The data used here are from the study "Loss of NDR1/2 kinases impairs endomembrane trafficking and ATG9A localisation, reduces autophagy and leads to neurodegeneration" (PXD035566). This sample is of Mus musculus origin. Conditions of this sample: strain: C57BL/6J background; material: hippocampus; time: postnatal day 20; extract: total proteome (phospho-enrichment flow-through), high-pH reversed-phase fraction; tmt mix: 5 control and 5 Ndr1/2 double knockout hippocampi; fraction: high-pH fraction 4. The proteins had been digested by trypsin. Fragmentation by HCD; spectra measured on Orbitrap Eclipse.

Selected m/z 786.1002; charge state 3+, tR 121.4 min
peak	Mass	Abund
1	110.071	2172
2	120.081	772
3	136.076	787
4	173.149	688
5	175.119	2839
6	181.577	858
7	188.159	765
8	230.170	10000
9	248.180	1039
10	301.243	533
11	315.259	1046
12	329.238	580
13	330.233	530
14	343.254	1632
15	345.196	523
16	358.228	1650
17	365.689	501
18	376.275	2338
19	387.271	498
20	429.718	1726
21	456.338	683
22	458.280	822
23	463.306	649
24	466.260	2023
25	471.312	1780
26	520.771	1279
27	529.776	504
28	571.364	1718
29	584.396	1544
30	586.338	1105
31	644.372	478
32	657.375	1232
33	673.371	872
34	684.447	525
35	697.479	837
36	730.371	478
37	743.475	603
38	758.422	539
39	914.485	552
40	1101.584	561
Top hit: (tmt)-QLILNEQLEDMRQELVR
Confidence: secure, 99%
Close rivals: none
Modifications: a TMT 6/10/11-plex tag on the N-terminus | Chemical formula: C98[13C]4H175N28[15N]O32S | Share of listed intensity explained: 45% | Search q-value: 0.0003 | Species: Mus musculus | Stretches of unproven order: N5-D10, M11-R12, Q13-E14, L15-V16
Assignments:
175.119,y1 +R
387.271,y3 +LV
644.372,y5 +QE
466.260,y7++ +MR
358.228,b1 +(tmt)-Q
471.312,b2 +L
584.396,b3 +I
697.479,b4 +L
914.485,y7-NH3
330.233,a1
230.170,whole tag